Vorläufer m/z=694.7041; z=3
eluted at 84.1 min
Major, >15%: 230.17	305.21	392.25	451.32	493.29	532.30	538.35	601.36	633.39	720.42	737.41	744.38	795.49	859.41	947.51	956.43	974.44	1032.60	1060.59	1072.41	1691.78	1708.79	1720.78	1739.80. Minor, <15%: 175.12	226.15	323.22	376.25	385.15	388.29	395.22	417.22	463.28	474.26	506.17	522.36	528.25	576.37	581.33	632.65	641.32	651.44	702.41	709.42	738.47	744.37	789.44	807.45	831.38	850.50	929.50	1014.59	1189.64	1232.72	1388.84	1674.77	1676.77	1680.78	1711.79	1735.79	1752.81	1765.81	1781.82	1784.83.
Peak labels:
mz,ion
451.32,y1+ +K[+304.2071]
538.35,y2+ +S
651.44,y3+ +L
738.47,y4+ +S
795.49,y5+ +G
376.25,b1+ +[+304.2071]-A
463.28,b2+ +S
576.37,b3+ +L
633.39,b4+ +G
720.42,b5+ +S
807.45,b6+ +S
702.41,b5-H2O+
789.44,b6-H2O+
947.51,b8-H3PO4+
1060.59,b9-H3PO4+
1189.64,b10-H3PO4+
305.21,whole tag
Possible sequences:
1. [+304.2071]-ASLGSSAS[+79.9663]LEGSLSK[+304.2071] (confidence 0.80)
2. [+304.2071]-ASLGSS[+79.9663]ASLEGSLSK[+304.2071] (confidence 0.15)
Too few site-determining ions to place the modification firmly.
Protein match: DENN domain containing 4A (Dennd4a, E9Q8V6); Protein positions: 1404-1418; Observed mass: 2081.090 Da

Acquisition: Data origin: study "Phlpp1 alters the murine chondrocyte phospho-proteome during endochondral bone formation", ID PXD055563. The sample was sourced from Mus musculus. Conditions of this sample: material: chondrocytes; extract: phosphopeptide enriched (Fe-NTA); fraction: 12. The digesting enzyme was trypsin. Spectra from Orbitrap Fusion Lumos.